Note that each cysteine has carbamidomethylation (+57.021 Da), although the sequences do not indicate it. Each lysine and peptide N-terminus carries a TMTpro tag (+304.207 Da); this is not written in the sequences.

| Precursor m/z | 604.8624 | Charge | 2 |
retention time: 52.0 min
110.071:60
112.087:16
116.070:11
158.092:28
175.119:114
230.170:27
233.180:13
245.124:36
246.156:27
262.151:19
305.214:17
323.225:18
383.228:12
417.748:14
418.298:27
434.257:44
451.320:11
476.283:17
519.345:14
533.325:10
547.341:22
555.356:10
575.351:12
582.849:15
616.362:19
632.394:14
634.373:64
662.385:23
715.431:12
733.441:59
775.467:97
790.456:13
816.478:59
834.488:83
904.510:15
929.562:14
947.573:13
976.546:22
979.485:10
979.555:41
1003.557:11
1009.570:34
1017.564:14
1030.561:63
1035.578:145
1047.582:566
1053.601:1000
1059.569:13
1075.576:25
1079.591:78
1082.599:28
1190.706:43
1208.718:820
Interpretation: ELSVTISR
Conf.: 0.99
Mods: only the fixed ones; Chemical formula: C46[13C]7H94N12[15N]2O17; Monoisotopic mass: 1207.7097 Da; Precursor mass error: +0.5 ppm; Explained intensity: 40%; Organism: Rattus norvegicus; Neutral mass: 1207.710 Da
Ion assignments:
- 112.087: imm. R-NH3
- 158.092: y1-NH3+
- 175.119: y1+
- 245.124: y2-NH3+
- 262.151: y2+
- 305.214: whole tag
- 434.257: b1+
- 476.283: y4+
- 519.345: a2+
- 547.341: b2+
- 575.351: y5+
- 616.362: b3-H2O+
- 634.373: b3+
- 662.385: y6+
- 715.431: b4-H2O+
- 733.441: b4+
- 775.467: y7+
- 816.478: b5-H2O+
- 834.488: b5+
- 929.562: b6-H2O+
- 947.573: b6+
- 1208.718: parent+

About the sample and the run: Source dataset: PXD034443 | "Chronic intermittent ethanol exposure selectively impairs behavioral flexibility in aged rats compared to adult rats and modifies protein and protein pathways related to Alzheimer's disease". The specimen is from Rattus norvegicus. Recorded for this sample: material: hippocampus; time: young adult (8 weeks old at start); tmt mix: ethanol gavage and water gavage rats; fraction: 24. The digest was prepared with trypsin. MS instrument: Q Exactive HF.